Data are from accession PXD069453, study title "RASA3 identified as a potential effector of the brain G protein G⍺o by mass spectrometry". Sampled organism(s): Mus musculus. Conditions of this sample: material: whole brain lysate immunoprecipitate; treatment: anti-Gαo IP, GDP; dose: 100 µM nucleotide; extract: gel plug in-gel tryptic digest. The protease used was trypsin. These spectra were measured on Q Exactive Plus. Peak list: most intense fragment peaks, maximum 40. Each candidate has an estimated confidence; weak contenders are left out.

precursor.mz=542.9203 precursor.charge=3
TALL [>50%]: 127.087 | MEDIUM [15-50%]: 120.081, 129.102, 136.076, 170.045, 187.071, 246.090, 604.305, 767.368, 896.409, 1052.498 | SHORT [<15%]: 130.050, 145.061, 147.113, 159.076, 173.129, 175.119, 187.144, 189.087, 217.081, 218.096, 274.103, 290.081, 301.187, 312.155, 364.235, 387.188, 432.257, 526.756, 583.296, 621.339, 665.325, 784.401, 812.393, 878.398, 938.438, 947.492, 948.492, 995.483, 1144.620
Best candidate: (+43.01)-AMDTLGVEYGDKER [75%]
Fragment matches:
imm. Y	136.076
y_1	175.119
a_2	218.096
b_2	246.090
int. DTLG	387.188
y_3	432.257
y_9++	526.756
y_10++	583.296
y_5	604.305
y_6	767.368
y_7-H2O	878.398
y_7	896.409
y_8	995.483
y_9	1052.498